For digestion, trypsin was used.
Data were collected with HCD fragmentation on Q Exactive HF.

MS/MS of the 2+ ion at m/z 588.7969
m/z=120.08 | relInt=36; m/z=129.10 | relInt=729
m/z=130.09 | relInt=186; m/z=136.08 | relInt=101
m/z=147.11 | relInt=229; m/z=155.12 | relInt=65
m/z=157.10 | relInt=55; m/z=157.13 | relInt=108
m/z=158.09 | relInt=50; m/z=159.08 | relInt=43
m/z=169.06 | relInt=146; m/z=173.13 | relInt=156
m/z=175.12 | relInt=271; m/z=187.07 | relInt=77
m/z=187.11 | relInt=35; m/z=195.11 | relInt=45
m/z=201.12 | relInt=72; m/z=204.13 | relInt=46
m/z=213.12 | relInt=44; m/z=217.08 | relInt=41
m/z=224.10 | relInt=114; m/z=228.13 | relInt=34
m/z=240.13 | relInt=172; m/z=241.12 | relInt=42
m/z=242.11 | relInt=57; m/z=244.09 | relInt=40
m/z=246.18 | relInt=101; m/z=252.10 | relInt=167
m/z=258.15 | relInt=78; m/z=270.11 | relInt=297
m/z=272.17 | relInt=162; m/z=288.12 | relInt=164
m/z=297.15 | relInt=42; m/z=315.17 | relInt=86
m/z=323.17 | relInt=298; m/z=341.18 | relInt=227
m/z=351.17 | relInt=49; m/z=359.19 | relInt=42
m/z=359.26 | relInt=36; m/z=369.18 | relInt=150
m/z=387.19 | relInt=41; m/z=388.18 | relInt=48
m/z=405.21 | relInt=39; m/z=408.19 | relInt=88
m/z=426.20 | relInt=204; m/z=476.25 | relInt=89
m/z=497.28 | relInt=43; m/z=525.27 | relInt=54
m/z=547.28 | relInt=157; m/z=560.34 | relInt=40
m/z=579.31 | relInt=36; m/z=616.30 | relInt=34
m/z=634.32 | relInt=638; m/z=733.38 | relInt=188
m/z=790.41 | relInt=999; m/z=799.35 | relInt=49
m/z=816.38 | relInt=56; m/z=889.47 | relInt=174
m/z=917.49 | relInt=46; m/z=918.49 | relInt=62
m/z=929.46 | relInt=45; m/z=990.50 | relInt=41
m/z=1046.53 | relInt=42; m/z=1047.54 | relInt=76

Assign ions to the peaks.
175.12 y1 +R; 405.21 y3 +TE; 476.25 y4 +A; 547.28 y5 +A; 634.32 y6 +S; 733.38 y7 +V; 790.41 y8 +G; 889.47 y9 +V; 1047.54 y11 +GT; 187.07 b2 +EG; 288.12 b3 +T; 387.19 b4 +V; 158.09 y1-NH3; 388.18 y3-NH3; 616.30 y6-H2O; 169.06 b2-H2O; 270.11 b3-H2O; 369.18 b4-H2O; 426.20 b5-H2O; 525.27 b6-H2O; 159.08 a2; 359.19 a4; 129.10 int(VG-CO); 157.10 int(VG); 173.13 int(TV-CO); 187.11 int(VS); 201.12 int(TV); 240.13 int(GTV-H2O); 258.15 int(GTV); 315.17 int(GTVG)

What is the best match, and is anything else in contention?
EGTVGVSAATER
Reliability: near certain, 99%

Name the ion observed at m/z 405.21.
m/z: 405.21 | Ion: y3 | Description: the last 3 residues (TER), charge 1+

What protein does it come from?
Alkaline phosphatase, tissue-nonspecific isozyme (Alpl, P09242), residues 125 to 136; number of other genes with the same peptide: 1.

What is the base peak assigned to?
Peak at m/z 790.41, assigned y8: the last 8 residues (GVSAATER), charge 1+.

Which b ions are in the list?
b2, b3 and b4.